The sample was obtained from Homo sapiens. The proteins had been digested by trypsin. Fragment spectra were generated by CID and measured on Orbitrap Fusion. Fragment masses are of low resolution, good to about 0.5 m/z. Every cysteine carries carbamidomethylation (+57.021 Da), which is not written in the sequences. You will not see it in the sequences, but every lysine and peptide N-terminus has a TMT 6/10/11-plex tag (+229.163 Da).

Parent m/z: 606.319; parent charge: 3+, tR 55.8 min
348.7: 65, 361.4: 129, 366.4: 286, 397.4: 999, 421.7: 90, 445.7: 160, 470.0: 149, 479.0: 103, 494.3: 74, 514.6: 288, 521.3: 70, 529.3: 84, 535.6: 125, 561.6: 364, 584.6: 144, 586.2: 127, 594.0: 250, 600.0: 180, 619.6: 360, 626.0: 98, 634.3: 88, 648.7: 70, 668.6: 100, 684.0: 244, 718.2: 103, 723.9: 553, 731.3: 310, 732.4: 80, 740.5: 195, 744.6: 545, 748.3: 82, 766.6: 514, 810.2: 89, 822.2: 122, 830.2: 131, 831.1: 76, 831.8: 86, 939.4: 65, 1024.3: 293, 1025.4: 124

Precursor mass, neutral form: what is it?
1815.935 Da [(m/z − 1.00728) × 3].

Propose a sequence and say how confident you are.
YREDYIEPALYR - 99%

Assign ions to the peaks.
397.4 (b4++); 619.6 (y5); 731.3 (b10-H2O++ or y6-NH3); 684.0 (b9++); 740.5 (b10++); 600.0 (b7++); 535.6 (b6++); 822.2 (b11++); 479.0 (b5++); 626.0 (y10-H2O++); 748.3 (y6); 648.7 (b8++); 521.3 (a2); 939.4 (b5-NH3)

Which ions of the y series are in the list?
y5 and y6.